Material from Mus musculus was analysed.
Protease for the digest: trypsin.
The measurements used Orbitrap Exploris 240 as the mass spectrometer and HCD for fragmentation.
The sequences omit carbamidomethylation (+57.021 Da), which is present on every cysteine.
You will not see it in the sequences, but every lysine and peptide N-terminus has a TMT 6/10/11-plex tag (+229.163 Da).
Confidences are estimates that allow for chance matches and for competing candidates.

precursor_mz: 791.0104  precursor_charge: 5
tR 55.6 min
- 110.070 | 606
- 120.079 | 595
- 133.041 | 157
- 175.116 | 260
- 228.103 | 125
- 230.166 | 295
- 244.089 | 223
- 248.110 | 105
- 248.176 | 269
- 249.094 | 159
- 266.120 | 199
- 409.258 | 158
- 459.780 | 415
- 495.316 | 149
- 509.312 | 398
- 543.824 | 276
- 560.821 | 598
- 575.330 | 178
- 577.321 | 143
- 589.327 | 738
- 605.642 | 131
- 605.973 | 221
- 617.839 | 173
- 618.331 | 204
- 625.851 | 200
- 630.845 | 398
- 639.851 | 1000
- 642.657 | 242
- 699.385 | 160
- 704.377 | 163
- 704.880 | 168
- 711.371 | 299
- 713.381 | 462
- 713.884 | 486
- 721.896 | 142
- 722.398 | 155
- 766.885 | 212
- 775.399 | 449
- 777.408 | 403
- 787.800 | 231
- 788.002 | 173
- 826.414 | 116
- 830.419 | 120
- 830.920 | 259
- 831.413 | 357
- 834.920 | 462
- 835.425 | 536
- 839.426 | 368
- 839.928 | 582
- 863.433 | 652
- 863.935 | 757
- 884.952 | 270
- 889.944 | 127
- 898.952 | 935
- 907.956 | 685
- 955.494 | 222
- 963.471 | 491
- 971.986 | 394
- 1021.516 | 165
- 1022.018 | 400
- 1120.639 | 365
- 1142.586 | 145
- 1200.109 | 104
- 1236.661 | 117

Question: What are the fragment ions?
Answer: y_1 +R = 175.12; y_5 = 577.32; y_8 +GKE = 1120.64; y_8 2+ = 560.82; y_9 2+ +D = 618.33; y_10 2+ +W = 711.37; y_11 2+ +Q = 775.40; y_12 2+ +Q = 839.43; y_13 2+ +H = 907.96; y_13 3+ = 605.64; y_14 2+ +Q = 971.99; y_15 2+ +V = 1021.52; b_3 2+ +KTE = 409.26; b_4 2+ +T = 459.78; b_5 2+ +V = 509.31; b_6 2+ +C = 589.33; b_7 2+ +T = 639.85; b_8 2+ +F = 713.38; b_9 2+ +Q = 777.41; b_10 2+ +D = 834.92; b_11 2+ +G = 863.43; b_12 2+ +A = 898.95; b_13 2+ +L = 955.49; b_21 3+ = 963.47; y_11-NH3 2+ = 766.89; y_12-H2O 2+ = 830.42; y_12-NH3 2+ = 830.92; b_7-H2O 2+ = 630.85; b_8-H2O 2+ = 704.38; b_10-NH3 2+ = 826.41; b_12-H2O 2+ = 889.94; QD internal = 244.09; QH internal = 266.12; imm. H = 110.07; imm. F = 120.08; imm. C(cam) = 133.04; cleaved tag = 230.17; y_13 3+ 13C = 605.97; b_8-H2O 2+ 13C = 704.88; b_8 2+ 13C = 713.88; b_10 2+ 13C = 835.43; y_12 2+ 13C = 839.93; b_11 2+ 13C = 863.94

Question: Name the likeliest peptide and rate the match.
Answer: KTETVCTFQDGALVQHQQWDGKESTITR
P(correct): 99%

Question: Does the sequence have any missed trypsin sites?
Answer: 2 (after K1 and K22).